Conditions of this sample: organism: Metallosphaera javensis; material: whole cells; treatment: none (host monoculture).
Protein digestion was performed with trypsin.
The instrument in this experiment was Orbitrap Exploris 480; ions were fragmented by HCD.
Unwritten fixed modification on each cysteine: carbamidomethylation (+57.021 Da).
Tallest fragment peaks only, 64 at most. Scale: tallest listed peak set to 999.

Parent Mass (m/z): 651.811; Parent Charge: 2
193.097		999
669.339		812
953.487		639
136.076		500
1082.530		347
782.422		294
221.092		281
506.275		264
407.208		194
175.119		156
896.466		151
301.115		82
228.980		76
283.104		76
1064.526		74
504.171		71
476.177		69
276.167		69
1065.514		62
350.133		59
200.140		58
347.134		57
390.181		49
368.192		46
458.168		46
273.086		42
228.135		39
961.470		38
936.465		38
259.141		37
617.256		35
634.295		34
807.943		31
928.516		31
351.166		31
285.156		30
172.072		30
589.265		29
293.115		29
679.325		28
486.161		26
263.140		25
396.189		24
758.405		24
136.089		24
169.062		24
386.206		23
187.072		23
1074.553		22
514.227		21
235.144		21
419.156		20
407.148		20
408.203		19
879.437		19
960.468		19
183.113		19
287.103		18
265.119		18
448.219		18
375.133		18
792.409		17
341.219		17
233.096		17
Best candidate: GYEGNIYVMTR
Estimated probability: 99%
Modifications: none
Calculated mass: 1301.6074 Da
Explained intensity: 85%
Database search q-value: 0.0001
Observed mass: 1301.607 Da
Residues the ladder does not order: G1-Y2
Labelled peaks:
193.097		999 a2
669.339		812 y5
953.487		639 y8
136.076		500 Imm-Y
1082.530		347 y9
782.422		294 y6
221.092		281 b2
506.275		264 y4
407.208		194 y3
175.119		156 y1
896.466		151 y7
301.115		82 EGN internal
228.980		76 none
283.104		76 EGN-H2O internal
1064.526		74 y9-H2O
504.171		71 b5-NH3
476.177		69 none
276.167		69 y2
1065.514		62 none
350.133		59 b3
200.140		58 NI-CO internal
347.134		57 none
390.181		49 y3-NH3
368.192		46 none
458.168		46 none
273.086		42 none
228.135		39 NI internal
961.470		38 none
936.465		38 y8-NH3
259.141		37 y2-NH3
617.256		35 b6-NH3
634.295		34 none
807.943		31 none
928.516		31 none
351.166		31 none
285.156		30 GNI internal
172.072		30 GN internal
589.265		29 none
293.115		29 YE internal
679.325		28 none
486.161		26 none
263.140		25 YV internal
396.189		24 none
758.405		24 none
136.089		24 none
169.062		24 EG-H2O internal
386.206		23 none
187.072		23 EG internal
1074.553		22 none
514.227		21 none
235.144		21 YV-CO internal
419.156		20 none
407.148		20 none
408.203		19 none
879.437		19 y7-NH3
960.468		19 none
183.113		19 none
287.103		18 none
265.119		18 YE-CO internal
448.219		18 GNIY internal
375.133		18 none
792.409		17 none
341.219		17 none
233.096		17 MT internal